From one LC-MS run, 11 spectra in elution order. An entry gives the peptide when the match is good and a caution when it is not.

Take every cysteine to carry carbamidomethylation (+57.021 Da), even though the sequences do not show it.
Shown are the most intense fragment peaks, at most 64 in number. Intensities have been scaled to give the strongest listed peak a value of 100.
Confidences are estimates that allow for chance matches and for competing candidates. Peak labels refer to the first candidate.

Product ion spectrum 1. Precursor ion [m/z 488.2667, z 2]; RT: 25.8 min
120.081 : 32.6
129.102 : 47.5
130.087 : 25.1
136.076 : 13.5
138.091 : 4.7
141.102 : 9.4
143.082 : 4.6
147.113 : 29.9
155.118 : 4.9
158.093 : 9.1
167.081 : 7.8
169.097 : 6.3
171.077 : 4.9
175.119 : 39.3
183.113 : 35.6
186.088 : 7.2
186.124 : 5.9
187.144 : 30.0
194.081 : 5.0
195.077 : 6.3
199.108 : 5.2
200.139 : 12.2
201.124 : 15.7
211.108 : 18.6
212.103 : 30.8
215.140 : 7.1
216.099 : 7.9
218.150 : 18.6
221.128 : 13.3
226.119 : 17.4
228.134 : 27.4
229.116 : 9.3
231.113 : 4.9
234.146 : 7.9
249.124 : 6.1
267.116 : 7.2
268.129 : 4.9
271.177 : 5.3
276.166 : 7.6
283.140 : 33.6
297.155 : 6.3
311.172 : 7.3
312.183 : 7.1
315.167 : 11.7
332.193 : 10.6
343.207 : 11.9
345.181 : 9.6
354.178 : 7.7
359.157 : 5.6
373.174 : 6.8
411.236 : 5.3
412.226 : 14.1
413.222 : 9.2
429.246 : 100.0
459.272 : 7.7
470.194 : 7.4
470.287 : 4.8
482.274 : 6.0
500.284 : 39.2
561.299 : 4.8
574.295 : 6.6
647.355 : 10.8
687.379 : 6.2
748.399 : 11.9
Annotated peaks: y1+ = 147.113; y2+ = 218.150; y3+ = 332.193; y4+ = 429.246; y5+ = 500.284; y6+ = 647.355; y7+ = 748.399; b2+ = 228.134; y1-H2O+ = 129.102; y1-NH3+ = 130.087; y2-NH3+ = 201.124; y3-NH3+ = 315.167; y4-H2O+ = 411.236; b2-NH3+ = 211.108; b3-H2O+ = 311.172; a2+ = 200.139; int(AP-CO) = 141.102; int(NA-CO) = 158.093; int(AP) = 169.097; int(NA) = 186.088; int(PN) = 212.103; int(NT) = 216.099; int(TF-CO) = 221.128; int(TF-H2O) = 231.113; int(TF) = 249.124; int(APN) = 283.140; int(APNA) = 354.178; immonium F = 120.081
Top candidate: LNTFAPNAK 99%
Elemental formula: C44H70N12O13
Backbone bonds with an ion: 7 of 8
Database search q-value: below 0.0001
Protein's organism: Proteus mirabilis

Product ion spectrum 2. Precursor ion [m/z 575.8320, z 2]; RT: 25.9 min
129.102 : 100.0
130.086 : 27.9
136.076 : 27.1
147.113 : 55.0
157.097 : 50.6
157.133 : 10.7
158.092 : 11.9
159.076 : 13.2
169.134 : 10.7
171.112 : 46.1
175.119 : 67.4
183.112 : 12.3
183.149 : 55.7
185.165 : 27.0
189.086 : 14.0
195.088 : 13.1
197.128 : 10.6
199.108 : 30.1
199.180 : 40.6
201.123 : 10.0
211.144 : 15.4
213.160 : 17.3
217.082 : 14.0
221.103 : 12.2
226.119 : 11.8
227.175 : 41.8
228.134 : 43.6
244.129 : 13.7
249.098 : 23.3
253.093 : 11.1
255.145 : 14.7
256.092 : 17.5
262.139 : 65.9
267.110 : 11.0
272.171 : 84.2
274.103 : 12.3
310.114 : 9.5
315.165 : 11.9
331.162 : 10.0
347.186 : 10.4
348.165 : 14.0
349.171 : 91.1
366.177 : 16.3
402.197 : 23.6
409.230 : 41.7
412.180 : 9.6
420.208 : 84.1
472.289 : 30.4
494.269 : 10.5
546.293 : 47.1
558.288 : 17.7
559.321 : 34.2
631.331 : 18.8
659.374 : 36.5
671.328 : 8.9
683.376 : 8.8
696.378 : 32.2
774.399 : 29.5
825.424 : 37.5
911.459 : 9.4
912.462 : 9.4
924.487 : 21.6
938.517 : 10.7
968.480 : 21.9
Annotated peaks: y1+ = 175.119; y4+ = 472.289; y5+ = 559.321; y6+ = 696.378; y7+ = 825.424; y8+ = 924.487; b2+ = 227.175; y1-NH3+ = 158.092; a2+ = 199.180
Top candidate: LLVEHSPVTR 99%
Elemental formula: C51H87N15O15
Backbone bonds with an ion: 6 of 9
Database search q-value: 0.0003
Protein's organism: Proteus mirabilis

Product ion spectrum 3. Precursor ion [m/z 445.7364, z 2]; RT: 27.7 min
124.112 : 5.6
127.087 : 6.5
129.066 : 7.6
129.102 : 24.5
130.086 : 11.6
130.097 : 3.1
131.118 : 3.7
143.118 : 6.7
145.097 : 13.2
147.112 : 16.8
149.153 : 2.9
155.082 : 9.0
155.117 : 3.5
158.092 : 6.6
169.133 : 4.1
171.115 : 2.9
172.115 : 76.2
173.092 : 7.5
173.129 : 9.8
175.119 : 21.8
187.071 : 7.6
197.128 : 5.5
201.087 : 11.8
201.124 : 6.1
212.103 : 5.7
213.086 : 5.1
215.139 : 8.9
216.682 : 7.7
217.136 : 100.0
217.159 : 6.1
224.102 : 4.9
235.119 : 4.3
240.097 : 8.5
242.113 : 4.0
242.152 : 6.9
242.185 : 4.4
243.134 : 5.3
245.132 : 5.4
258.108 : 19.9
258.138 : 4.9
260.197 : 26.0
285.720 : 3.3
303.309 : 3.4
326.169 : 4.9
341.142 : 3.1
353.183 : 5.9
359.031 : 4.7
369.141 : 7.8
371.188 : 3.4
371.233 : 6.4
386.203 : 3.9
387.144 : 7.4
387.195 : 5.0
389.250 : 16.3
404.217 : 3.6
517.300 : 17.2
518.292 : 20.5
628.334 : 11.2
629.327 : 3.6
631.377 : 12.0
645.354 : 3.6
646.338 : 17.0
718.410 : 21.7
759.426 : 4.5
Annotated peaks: y1+ = 147.112; y2+ = 260.197; y5+ = 517.300; y6+ = 646.338; y7+ = 759.426; b2+ = 245.132; y1-H2O+ = 129.102; y1-NH3+ = 130.086; y2-H2O+ = 242.185; y3-H2O+ = 371.233; y6-H2O+ = 628.334; a2+ = 217.136; int(EGA-H2O) = 240.097; int(EGA) = 258.108
Top candidate: MIEGAELK 98%
Elemental formula: C38H67N9O13S
Backbone bonds with an ion: 5 of 7
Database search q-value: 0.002
Protein's organism: Proteus mirabilis

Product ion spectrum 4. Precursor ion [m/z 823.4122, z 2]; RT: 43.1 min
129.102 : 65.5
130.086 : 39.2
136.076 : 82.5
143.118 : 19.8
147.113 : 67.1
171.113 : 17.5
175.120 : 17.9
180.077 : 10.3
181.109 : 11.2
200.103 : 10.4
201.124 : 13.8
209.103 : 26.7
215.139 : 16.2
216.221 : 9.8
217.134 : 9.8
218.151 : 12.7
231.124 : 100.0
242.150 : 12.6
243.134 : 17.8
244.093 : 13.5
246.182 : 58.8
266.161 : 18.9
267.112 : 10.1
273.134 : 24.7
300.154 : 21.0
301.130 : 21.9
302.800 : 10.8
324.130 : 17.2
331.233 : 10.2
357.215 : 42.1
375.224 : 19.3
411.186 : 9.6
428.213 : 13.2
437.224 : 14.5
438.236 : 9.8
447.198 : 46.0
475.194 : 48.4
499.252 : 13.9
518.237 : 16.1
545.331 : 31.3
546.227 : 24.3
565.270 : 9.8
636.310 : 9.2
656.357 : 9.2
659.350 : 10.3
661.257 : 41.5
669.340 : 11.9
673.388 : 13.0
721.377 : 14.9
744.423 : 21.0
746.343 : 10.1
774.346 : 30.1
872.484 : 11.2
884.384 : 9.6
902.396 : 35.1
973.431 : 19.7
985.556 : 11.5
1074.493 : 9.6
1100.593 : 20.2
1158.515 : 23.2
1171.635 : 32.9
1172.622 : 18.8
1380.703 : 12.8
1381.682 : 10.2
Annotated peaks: y1+ = 147.113; y2+ = 246.182; y3+ = 375.224; y5+ = 545.331; y6+ = 673.388; y7+ = 744.423; y8+ = 872.484; y9+ = 985.556; y10+ = 1100.593; y11+ = 1171.635; b4+ = 475.194; b5+ = 546.227; b6+ = 661.257; b7+ = 774.346; b8+ = 902.396; b9+ = 973.431; b11+ = 1158.515; b12++ = 636.310; y1-H2O+ = 129.102; y1-NH3+ = 130.086; y3-H2O+ = 357.215; y6-NH3+ = 656.357; b8-H2O+ = 884.384; a4+ = 447.198; a5+ = 518.237; a7+ = 746.343; int(GI-CO) = 143.118; int(GI) = 171.113; int(HA-CO) = 181.109; int(QA) = 200.103; int(HA) = 209.103; int(IE-CO) = 215.139; int(LQ) = 242.150; int(IE) = 243.134; int(YH-CO) = 273.134; int(ADL) = 300.154; int(YH) = 301.130; int(HAD) = 324.130; int(ADLQ) = 428.213; immonium Y = 136.076
Top candidate: SSYHADLQAQGIEVK 99%
Elemental formula: C71H112N20O25
Backbone bonds with an ion: 11 of 14
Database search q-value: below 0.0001
Protein's organism: Proteus mirabilis

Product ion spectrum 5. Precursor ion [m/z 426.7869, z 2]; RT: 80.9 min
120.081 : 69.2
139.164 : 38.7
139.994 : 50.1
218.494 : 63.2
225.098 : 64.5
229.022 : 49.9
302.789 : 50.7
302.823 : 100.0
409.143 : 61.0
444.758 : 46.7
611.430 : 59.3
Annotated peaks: y5+ = 611.430
Top candidate: LQLLIPR 30% or LQLIIPR 30%
Mass alone cannot separate the I and L versions.

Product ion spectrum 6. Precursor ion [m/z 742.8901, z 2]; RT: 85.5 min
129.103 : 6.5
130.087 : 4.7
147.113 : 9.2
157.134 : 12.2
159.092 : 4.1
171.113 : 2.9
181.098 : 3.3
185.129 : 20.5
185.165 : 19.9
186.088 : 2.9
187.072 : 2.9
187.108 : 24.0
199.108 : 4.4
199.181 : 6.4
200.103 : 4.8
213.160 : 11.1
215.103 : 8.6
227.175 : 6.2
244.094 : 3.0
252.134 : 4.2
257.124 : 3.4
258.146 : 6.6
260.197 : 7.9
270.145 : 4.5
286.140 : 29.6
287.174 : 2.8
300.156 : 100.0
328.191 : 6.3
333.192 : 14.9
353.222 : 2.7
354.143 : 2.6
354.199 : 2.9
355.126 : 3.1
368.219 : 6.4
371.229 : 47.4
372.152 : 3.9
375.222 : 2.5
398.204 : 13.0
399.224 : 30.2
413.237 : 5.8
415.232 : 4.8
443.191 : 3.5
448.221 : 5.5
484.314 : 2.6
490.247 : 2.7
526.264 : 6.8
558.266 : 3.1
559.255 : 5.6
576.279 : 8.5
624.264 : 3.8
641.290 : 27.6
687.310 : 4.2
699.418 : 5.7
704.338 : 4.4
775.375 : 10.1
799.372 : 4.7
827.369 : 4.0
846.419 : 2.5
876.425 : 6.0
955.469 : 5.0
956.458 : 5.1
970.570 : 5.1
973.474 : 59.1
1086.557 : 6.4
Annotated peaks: y1+ = 147.113; y2+ = 333.192; y3+ = 448.221; y4+ = 576.279; y5+ = 704.338; y6+ = 775.375; y7+ = 876.425; y8+ = 973.474; y9+ = 1086.557; b2+ = 185.129; b3+ = 300.156; b4+ = 399.224; y1-H2O+ = 129.103; y1-NH3+ = 130.087; y4-H2O+ = 558.266; y4-NH3+ = 559.255; y5-NH3+ = 687.310; y8-H2O+ = 955.469; a2+ = 157.134; a4+ = 371.229; int(PT-CO) = 171.113; int(PT-H2O) = 181.098; int(VI-CO) = 185.165; int(AD) = 187.072; int(DV-CO) = 187.108; int(PT) = 199.108; int(AQ) = 200.103; int(VI) = 213.160; int(DV) = 215.103; int(QD) = 244.094; int(PTA-H2O) = 252.134; int(QQ) = 257.124; int(PTA) = 270.145; int(ADV) = 286.140; int(QQD) = 372.152; int(PTAQ) = 398.204; int(AQQD) = 443.191; int(PTAQQ) = 526.264; int(PTAQQD) = 641.290; immonium W = 159.092
Top candidate: IADVIPTAQQDWK 99%
Elemental formula: C67H105N17O21
Backbone bonds with an ion: 11 of 12
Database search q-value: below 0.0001
Protein's organism: Proteus mirabilis

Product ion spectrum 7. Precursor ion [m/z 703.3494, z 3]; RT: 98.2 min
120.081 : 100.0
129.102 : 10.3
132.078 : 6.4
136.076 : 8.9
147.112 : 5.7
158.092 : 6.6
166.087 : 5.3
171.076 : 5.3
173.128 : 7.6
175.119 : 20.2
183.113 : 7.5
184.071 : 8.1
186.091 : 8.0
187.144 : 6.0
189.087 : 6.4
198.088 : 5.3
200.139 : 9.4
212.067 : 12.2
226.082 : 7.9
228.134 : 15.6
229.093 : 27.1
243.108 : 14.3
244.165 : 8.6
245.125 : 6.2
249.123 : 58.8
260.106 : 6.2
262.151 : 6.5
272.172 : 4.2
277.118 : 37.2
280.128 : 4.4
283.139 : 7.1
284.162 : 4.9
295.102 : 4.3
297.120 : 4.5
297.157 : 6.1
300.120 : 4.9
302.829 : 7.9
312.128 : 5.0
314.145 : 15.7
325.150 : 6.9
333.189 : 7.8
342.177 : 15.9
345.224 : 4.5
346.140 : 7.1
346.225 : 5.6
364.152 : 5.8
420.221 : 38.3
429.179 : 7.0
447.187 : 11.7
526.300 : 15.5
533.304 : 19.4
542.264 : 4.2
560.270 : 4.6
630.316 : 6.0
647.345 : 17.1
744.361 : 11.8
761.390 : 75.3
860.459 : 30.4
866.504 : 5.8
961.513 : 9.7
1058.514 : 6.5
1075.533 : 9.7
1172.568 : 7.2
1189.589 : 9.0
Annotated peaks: y1+ = 175.119; y2+ = 262.151; y3+ = 333.189; y4+ = 420.221; y5+ = 533.304; y6+ = 647.345; y7+ = 761.390; y8+ = 860.459; y9+ = 961.513; y11+ = 1189.589; b2+ = 277.118; b3+ = 364.152; y1-NH3+ = 158.092; y2-NH3+ = 245.125; y6-NH3+ = 630.316; y7-NH3+ = 744.361; y10-NH3+ = 1058.514; y11-NH3+ = 1172.568; b3-H2O+ = 346.140; b4-H2O+ = 447.187; b5-H2O+ = 560.270; a2+ = 249.123; int(ST-H2O) = 171.076; int(ST) = 189.087; int(IN-CO) = 200.139; int(IN) = 228.134; int(NN) = 229.093; int(INN) = 342.177; immonium F = 120.081
Top candidate: FESTINNLNNTVNNLSASR 99%
Elemental formula: C87H142N28O33
Backbone bonds with an ion: 12 of 18
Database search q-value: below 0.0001

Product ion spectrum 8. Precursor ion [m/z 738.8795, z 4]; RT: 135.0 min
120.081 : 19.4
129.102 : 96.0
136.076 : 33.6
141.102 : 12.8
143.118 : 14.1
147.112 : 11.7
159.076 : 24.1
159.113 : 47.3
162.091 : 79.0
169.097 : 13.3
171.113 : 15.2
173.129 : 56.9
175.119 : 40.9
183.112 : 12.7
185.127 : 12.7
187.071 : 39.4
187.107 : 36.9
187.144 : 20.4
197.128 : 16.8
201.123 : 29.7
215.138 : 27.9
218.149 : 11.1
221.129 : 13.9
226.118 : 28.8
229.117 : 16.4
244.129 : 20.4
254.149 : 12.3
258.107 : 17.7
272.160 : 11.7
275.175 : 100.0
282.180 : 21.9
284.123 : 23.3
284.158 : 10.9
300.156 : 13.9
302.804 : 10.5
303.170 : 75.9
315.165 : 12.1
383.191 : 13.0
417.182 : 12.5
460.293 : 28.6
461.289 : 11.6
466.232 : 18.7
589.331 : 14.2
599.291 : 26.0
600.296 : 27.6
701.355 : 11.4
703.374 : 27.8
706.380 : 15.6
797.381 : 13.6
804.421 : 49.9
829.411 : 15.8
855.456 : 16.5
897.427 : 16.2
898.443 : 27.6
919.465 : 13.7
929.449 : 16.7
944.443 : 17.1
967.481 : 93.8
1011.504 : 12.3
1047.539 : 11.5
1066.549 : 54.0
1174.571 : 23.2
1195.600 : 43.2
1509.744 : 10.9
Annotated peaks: y1+ = 175.119; y4+ = 460.293; y5+ = 589.331; y6+ = 703.374; y7+ = 804.421; y8+ = 967.481; y9+ = 1066.549; y10+ = 1195.600; y13+ = 1509.744; y15++ = 855.456; b2+ = 187.107; b2-H2O+ = 169.097; b3-H2O+ = 282.180; a2+ = 159.113; int(ITG-H2O) = 254.149; int(ITG) = 272.160; int(ADK) = 315.165; immonium Y = 136.076
Top candidate: VSITGLGSHYIDTVADKEVYTNETALR 90%
Elemental formula: C129H206N34O45
Backbone bonds with an ion: 11 of 26
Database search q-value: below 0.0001
Protein's organism: Proteus mirabilis

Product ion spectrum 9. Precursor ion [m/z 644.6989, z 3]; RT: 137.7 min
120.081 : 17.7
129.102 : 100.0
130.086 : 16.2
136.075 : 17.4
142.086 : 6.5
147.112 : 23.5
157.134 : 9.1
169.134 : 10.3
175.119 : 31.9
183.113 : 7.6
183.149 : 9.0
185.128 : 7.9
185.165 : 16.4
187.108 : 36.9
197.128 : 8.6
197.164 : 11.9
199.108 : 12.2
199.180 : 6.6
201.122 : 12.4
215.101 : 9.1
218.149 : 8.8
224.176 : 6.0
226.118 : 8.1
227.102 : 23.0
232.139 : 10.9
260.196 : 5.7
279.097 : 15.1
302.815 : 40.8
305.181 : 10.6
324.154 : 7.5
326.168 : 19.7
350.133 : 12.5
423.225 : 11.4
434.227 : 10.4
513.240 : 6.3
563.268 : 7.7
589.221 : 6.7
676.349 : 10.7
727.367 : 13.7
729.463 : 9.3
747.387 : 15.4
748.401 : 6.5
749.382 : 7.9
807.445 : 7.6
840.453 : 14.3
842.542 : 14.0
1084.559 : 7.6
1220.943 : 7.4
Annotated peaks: y1+ = 147.112; y2+ = 218.149; y3+ = 305.181; y4+ = 434.227; y5+ = 563.268; y6+ = 676.349; y7+ = 747.387; y10+ = 1084.559; y1-H2O+ = 129.102; y1-NH3+ = 130.086; y2-NH3+ = 201.122; b2-H2O+ = 224.176
Top candidate: KIPPEVLASLHAIEESAK 90%
Elemental formula: C87H146N22O27
Backbone bonds with an ion: 8 of 17
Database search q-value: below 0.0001
Protein's organism: Proteus mirabilis

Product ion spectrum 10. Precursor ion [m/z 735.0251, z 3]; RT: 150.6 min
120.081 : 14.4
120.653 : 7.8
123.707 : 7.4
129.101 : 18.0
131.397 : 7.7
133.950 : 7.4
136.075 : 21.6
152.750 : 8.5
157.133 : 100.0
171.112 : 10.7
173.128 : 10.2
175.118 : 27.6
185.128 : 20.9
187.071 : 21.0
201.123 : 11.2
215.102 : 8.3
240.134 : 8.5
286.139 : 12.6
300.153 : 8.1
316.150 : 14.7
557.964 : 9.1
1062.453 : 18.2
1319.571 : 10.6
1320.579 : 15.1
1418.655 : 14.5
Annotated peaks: y1+ = 175.118; y8+ = 1062.453; y11+ = 1418.655; b2+ = 185.128; a2+ = 157.133; int(IG) = 171.112; int(VT-CO) = 173.128; int(GE) = 187.071; int(VT) = 201.123; int(DV) = 215.102; int(GEV) = 286.139; int(IGE) = 300.153; int(VTD) = 316.150; immonium F = 120.081; immonium Y = 136.075
Top candidate: AIGEVTDVVEKEMYTFTDR 90%
Elemental formula: C96H151N23O34S
Backbone bonds with an ion: 4 of 18
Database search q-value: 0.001
Protein's organism: Proteus mirabilis

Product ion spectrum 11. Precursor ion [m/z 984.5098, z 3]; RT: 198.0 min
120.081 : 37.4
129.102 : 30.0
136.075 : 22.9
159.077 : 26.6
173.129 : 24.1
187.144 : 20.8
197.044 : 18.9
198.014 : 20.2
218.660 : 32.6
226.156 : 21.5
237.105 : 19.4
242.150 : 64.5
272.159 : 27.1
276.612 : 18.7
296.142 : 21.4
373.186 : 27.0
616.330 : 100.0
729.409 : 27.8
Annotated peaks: y5+ = 616.330; y6+ = 729.409; b2+ = 159.077; b3+ = 272.159; y1-H2O+ = 129.102; int(IAG) = 242.150; immonium F = 120.081
Top candidate: SALQFAASIAGLMITTEAMVTDLPKDEK 60%

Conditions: The study covers Candida albicans and Proteus mirabilis HI4320. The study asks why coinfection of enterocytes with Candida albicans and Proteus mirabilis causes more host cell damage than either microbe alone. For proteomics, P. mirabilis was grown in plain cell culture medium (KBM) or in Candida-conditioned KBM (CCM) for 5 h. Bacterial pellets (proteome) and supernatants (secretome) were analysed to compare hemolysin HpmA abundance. Recorded for this sample: strain: HI4320; medium: KBM cell culture medium; treatment: none (unconditioned medium); time: 5 h. Enzymatic digestion was performed using trypsin. The instrument in this experiment was Q Exactive HF.